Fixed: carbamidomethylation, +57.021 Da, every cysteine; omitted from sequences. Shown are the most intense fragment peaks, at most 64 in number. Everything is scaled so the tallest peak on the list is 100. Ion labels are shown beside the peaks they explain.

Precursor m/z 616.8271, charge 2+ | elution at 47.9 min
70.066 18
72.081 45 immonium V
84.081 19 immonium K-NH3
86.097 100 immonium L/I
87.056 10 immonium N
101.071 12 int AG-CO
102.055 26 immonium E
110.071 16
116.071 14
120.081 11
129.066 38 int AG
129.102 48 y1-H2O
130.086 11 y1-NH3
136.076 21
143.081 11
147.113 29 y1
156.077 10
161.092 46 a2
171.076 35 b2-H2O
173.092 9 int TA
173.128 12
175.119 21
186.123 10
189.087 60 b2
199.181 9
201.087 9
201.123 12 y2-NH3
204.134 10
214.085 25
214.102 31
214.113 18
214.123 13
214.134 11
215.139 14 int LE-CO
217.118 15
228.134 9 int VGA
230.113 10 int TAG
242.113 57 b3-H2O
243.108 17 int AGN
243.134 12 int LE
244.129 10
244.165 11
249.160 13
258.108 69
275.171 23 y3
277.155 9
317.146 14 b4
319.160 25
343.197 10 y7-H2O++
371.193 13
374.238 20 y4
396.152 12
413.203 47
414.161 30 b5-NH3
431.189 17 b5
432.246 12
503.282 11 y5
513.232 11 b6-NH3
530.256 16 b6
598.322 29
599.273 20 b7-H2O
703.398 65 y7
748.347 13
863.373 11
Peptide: STAGNVSLEVGAK (very strong, 99%)
Molecular formula: C51H89N15O20
Theoretical neutral mass: 1231.6408 Da
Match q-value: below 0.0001
Taxon: Cryptococcus neoformans
Measured neutral mass: 1231.640 Da
Order not shown by the fragments: S1-T2, A3-G4, S7-L8, G11-A12

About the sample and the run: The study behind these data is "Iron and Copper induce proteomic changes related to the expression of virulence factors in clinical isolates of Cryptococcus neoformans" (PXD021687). Organism(s): Cryptococcus neoformans VNI. Recorded for this sample: strain: clinical isolate 2807 (VNI); material: cytoplasmic protein extract of yeast cells; medium: minimal medium. The peptides come from proteins digested with trypsin. Source instrument: Q Exactive HF.